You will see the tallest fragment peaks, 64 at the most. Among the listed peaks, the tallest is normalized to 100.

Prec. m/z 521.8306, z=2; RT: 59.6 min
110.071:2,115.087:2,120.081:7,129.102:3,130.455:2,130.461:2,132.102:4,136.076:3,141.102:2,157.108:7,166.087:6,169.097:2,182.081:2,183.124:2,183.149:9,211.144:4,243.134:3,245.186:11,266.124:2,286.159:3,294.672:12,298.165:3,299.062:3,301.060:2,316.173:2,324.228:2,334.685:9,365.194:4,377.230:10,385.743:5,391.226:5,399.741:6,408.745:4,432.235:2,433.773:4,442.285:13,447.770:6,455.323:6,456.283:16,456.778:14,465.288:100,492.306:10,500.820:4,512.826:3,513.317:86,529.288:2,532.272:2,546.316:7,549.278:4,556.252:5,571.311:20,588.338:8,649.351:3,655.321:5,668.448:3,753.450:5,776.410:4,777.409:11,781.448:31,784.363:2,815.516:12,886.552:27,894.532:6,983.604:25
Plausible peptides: {"RAFGRPILL": "confident, 99%"}
Modified residues: none | Calculated monoisotopic mass: 1041.6447 Da | Intensity explained: 50% | Backbone bonds with an ion: 7 of 8 | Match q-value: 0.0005 | Protein: ATP-binding cassette sub-family C member 9 (ABCC9, O60706) | Residues: 291-299 | Species: Homo sapiens
Fragment ions: 513.32 precursor-NH3++, 781.45 b7-NH3, 886.55 y8, 571.31 b5-NH3, 456.28 b8++, 815.52 y7, 294.67 b5++, 245.19 y2, 334.69 b6-NH3++, 183.15 int PI-CO, 588.34 b5, 120.08 immonium F, 399.74 b7++, 455.32 y4, 894.53 b8-NH3, 447.77 b8-NH3++, 391.23 b7-NH3++, 132.10 y1, 211.14 int PI, 668.45 y6, 512.83 precursor-H2O++, 286.16 b5-NH3++, 324.23 int PIL, 432.24 b4

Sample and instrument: Taxon: Homo sapiens. Experimental condition: extract: HLA-I bound peptides (immunoprecipitation). Proteolytic digestion was not part of the sample preparation. Tandem mass spectra were obtained on Orbitrap Fusion Lumos by means of HCD fragmentation.